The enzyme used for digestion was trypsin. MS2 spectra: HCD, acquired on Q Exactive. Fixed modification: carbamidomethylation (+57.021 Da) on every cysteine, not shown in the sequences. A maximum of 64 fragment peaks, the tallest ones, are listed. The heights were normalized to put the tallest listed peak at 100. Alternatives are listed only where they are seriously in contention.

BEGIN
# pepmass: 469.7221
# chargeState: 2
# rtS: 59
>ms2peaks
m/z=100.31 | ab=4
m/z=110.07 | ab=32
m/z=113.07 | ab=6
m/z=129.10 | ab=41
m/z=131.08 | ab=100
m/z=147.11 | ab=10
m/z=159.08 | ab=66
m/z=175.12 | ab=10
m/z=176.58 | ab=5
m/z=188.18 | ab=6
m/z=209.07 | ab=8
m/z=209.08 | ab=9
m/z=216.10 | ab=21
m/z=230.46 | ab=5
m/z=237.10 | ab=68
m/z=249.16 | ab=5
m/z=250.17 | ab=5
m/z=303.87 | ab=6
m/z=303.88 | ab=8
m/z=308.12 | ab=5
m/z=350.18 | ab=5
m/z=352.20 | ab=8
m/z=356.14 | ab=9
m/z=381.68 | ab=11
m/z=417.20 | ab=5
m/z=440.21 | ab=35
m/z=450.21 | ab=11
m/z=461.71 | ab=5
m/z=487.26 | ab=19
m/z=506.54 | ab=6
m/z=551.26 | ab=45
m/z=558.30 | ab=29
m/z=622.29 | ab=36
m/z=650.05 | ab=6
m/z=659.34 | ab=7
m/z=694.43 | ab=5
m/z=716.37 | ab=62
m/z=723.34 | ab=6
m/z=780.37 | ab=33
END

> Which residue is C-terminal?
Arginine (R).

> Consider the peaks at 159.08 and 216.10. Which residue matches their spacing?
A residue mass of 57.02, that of glycine (G), matches the observed gap of 57.02.

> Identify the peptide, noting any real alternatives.
* SAGTATQM[Oxidation]R	0.99

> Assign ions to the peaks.
a2 131.08
b2 159.08
y1 175.12
b3 216.10
y7-18^2 381.68
y8-18^2 417.20
y3 450.21
y4-64 487.26
y4 551.26
y5-64 558.30
y5 622.29
y6-64 659.34
y7-64 716.37
y6 723.34
y7 780.37

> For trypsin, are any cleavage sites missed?
No.

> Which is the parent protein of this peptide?
Bcl2-associated agonist of cell death (BAD, Q92934), residues 134 to 142.

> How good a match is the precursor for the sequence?
Calculated m/z: 469.7216; error: +1.0 ppm.